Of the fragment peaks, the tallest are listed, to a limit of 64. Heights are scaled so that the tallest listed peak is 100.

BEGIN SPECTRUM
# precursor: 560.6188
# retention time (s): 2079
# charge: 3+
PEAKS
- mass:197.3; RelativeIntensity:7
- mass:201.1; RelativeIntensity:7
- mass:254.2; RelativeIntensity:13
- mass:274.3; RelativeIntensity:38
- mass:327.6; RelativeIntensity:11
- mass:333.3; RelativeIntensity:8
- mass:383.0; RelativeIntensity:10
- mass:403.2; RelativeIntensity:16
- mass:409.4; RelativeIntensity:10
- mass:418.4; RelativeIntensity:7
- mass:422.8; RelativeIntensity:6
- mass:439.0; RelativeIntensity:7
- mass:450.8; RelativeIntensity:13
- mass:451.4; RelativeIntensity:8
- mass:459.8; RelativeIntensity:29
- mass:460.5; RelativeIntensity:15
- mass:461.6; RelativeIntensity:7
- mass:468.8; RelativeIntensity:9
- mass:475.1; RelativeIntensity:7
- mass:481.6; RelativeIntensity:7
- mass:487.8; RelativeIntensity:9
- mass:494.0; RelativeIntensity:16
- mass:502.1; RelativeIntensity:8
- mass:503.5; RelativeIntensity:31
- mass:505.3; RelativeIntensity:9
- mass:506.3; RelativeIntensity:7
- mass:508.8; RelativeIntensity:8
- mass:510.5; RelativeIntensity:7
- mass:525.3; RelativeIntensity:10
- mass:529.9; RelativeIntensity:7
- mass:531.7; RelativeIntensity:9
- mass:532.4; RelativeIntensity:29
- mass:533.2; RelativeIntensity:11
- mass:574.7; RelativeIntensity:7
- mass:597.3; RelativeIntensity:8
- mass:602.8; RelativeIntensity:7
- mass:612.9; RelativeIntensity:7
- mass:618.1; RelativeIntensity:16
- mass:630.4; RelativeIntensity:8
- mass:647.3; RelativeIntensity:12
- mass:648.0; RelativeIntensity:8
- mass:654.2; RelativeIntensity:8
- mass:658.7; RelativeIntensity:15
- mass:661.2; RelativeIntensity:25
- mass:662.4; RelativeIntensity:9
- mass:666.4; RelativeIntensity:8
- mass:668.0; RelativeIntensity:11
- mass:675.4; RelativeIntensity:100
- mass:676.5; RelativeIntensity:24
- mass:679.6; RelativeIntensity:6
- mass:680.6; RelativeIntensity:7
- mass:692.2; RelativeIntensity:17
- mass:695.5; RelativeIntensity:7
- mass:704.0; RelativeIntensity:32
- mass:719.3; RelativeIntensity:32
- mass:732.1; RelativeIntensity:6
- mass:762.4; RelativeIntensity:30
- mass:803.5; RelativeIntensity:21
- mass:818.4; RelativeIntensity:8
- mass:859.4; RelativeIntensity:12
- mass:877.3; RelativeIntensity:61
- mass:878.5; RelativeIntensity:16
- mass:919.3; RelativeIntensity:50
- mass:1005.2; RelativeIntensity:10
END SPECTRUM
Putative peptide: [+57.0215]-NRFSLKDTEEEVR
Certainty: 45%
Not ruled out: NRFSLK[+57.0215]DTEEEVR, 10%
Fragment annotation (first sequence): y2 = 274.3, y3 = 403.2, b7-H2O(2+) = 450.8, b7(2+) = 459.8, y8(2+) = 503.5, b8(2+) = 510.5, y4 = 532.4, y4 isotope = 533.2, b10-H2O(2+) = 630.4, y5 = 661.2, y11-H2O(2+) = 668.0, b5 = 675.4, b5 isotope = 676.5, b11(2+) = 704.0, y6 = 762.4, b6 = 803.5, y7-H2O = 859.4, y7 = 877.3, y7 isotope = 878.5

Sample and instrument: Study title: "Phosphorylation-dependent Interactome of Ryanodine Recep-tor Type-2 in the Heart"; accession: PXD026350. Organism(s): Mus musculus. Conditions of this sample: material: heart ventricle lysate. Proteolysis was carried out with trypsin. Instrument and fragmentation method: LTQ Orbitrap Discovery, CID. Fragment tolerance: 0.5 m/z.